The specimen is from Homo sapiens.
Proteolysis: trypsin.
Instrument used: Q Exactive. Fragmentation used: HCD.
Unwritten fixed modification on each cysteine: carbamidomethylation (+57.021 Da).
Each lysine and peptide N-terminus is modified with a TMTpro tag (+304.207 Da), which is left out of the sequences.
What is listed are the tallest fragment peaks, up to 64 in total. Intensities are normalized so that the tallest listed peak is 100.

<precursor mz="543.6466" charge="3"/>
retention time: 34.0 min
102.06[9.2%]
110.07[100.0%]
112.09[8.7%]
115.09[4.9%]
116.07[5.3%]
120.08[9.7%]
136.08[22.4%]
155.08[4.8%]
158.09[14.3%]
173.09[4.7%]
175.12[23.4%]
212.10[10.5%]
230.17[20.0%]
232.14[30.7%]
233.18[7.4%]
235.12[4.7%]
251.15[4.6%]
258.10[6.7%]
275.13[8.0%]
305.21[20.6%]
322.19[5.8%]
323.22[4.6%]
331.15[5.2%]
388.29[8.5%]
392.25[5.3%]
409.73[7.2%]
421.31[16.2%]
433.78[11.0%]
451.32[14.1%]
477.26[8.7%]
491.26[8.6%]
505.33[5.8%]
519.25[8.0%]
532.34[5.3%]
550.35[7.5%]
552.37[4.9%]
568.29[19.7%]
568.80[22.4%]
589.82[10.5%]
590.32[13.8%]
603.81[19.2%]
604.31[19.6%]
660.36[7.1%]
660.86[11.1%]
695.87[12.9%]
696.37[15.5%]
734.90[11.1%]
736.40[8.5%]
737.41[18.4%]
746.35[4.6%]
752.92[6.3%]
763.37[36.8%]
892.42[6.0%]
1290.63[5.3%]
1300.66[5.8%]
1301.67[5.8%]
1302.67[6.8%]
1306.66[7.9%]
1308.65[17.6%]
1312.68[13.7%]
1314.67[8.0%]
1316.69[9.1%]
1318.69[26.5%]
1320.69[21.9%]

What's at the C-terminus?
Arginine, written R.

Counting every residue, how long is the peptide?
Peptide length = 9 residues.

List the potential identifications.
KEPFGTEGR
Match probability: 99%

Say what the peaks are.
imm. E at 102.06, imm. R-NH3 at 112.09, imm. F at 120.08, y1-NH3 at 158.09, y1 at 175.12, y2 at 232.14, tag ion at 305.21, b2 2+ at 433.78, y5 at 519.25, y7-NH3 at 746.35, y7 at 763.37, y8 at 892.42

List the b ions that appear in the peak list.
b2.

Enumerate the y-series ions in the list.
y1, y2, y5, y7 and y8.